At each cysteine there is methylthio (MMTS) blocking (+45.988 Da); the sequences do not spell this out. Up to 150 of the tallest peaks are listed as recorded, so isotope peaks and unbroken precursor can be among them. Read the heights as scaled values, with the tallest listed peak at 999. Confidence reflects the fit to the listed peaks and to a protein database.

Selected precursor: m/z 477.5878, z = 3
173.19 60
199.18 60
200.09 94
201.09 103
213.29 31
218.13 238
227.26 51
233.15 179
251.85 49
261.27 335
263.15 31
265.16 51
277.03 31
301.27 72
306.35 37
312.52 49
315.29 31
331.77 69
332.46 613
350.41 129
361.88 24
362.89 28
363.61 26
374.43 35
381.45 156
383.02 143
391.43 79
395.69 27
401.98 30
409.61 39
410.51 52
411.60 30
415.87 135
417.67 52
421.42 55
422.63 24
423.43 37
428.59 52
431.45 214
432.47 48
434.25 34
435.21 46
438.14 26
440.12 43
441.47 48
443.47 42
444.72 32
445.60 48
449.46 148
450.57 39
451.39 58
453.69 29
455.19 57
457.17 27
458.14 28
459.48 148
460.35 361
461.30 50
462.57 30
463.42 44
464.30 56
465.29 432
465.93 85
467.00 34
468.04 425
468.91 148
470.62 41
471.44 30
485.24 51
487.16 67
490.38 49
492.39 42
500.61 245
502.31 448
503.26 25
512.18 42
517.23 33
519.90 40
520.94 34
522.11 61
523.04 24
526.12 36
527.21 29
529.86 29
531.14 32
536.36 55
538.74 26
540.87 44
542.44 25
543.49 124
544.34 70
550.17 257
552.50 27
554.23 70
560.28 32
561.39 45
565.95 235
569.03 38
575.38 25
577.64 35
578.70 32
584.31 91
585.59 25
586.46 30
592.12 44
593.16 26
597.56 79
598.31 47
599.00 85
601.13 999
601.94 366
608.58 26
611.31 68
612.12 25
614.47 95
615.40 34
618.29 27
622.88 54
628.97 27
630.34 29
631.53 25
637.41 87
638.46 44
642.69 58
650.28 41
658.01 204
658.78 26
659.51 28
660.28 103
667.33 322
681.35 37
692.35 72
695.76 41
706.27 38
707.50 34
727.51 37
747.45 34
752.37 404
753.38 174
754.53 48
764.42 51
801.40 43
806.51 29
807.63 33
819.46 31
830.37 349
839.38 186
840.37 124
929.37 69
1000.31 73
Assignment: KLYCIYVAVGQK (confidence 99%)
Molecular formula: C66H107N15O16S2
Matched intensity: 36%
Bonds covered: 6 of 11
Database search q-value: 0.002
Organism: Bemisia tabaci
Ions assigned:
332.46 → y3
431.45 → y4
502.31 → y5
601.13 → y6
764.42 → y7
383.02 → y7++
554.23 → b4
667.33 → b5
830.37 → b6
415.87 → b6++
929.37 → b7
465.29 → b7++
500.61 → b8++
550.17 → b9++
584.31 → y6-NH3
432.47 → y4 isotope
503.26 → y5 isotope
601.94 → y6 isotope

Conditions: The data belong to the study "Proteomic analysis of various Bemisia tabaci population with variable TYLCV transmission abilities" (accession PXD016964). Source species: Bemisia tabaci. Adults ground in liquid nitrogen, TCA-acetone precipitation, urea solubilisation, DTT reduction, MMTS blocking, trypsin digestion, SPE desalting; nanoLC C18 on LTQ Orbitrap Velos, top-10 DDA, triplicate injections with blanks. Conditions of this sample: material: whole adult insects; medium: cotton seedlings. Protein cleavage by trypsin. These spectra were measured on LTQ Orbitrap Velos. Expect fragment mass errors of up to 0.5 m/z.